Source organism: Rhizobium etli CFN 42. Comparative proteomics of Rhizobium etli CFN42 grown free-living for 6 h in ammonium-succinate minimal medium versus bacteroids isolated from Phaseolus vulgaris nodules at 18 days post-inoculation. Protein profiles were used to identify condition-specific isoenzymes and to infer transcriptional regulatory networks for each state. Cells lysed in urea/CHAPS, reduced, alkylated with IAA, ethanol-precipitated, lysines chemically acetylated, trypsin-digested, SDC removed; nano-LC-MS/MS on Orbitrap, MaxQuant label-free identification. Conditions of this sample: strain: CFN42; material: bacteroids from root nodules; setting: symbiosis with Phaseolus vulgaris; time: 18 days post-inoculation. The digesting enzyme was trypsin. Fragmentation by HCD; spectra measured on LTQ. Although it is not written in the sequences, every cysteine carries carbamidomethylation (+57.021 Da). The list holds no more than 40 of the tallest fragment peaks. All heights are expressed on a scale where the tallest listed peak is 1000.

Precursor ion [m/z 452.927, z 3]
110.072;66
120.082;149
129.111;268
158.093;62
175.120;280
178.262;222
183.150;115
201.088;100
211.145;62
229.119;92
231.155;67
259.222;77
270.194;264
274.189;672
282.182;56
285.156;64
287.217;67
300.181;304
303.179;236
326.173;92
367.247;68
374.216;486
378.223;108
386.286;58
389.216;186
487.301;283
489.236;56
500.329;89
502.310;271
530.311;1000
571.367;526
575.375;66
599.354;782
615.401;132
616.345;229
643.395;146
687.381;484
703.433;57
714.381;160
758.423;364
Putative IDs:
1. RIPYIDPLDVR (confidence 99%)
Chemical formula: C62H101N17O17; Explained intensity: 55%; From protein: Hypothetical conserved protein (RHE_CH02816, Q2K6F2); Residues: 158-168; Observed mass: 1355.759 Da; Stretches of unproven order: R1-I2, P7-L8
Fragment ions: b4 (530.311), y5 (599.354), y2 (274.189), b6 (758.423), y5 2+ (300.181), y1 (175.120), b2 (270.194), y3 (389.216), y6 (714.381), b5 (643.395), a5 (615.401), internal IP-CO (183.150), internal IDP (326.173), internal ID (229.119), b3 (367.247), y1-NH3 (158.093), internal IP (211.145), internal PYID (489.236)